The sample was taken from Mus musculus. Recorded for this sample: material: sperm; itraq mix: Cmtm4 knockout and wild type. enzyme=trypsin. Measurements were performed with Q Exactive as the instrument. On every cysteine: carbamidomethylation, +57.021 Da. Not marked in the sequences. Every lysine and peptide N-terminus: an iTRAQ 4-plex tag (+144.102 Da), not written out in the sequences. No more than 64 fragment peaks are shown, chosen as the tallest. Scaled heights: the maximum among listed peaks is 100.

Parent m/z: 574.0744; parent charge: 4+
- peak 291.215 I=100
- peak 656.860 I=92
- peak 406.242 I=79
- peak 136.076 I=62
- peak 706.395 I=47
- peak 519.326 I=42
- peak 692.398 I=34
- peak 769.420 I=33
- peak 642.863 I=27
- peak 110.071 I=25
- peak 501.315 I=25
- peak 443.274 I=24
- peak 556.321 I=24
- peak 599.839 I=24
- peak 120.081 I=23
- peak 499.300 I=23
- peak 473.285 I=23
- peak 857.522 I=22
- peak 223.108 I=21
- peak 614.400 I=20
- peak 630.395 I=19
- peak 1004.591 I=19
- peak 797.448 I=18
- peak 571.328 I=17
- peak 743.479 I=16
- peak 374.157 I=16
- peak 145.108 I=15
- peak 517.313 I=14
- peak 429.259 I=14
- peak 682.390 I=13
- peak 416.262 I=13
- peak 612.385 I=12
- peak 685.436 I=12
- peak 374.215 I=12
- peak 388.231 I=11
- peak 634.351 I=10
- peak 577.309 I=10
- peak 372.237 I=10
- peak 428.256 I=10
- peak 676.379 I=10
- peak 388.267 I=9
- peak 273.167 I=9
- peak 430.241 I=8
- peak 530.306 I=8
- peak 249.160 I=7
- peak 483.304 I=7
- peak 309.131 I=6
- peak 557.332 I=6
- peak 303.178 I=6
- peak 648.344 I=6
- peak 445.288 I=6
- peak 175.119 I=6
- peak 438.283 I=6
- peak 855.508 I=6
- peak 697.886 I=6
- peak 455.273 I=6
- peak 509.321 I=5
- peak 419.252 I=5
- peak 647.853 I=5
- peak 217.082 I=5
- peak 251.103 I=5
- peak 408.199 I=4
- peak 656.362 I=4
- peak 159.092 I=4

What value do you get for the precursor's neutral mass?
First m/z − 1.00728, then × 4: 2292.268 Da.

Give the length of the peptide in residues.
18 amino acid residues.

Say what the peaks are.
291.215,y(1)
406.242,y(2)
519.326,y(3)
682.390,y(4)
769.420,y(5)
303.178,b(2)
416.262,b(3)
517.313,b(4)
630.395,b(5)
743.479,b(6)
857.522,b(7)
1004.591,b(8)
571.328,b(9)++
599.839,b(10)++
656.860,b(11)++
706.395,b(12)++
388.231,y(2)-H2O
501.315,y(3)-H2O
499.300,b(4)-H2O
612.385,b(5)-H2O
647.853,b(11)-H2O++
648.344,b(11)-NH3++
697.886,b(12)-NH3++
797.448,b(14)-H2O++
388.267,a(3)
223.108,int. SY-CO
251.103,int. SY
309.131,int. HGN
408.199,int. HGNV
110.071,imm H
120.081,imm F
136.076,imm Y
145.108,cleaved tag

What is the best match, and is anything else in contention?
GTLTILNFHGNVISYIDK
Confidence in the match: almost certain

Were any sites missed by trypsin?
No missed cleavages.

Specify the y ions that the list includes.
y1, y2, y3, y4 and y5.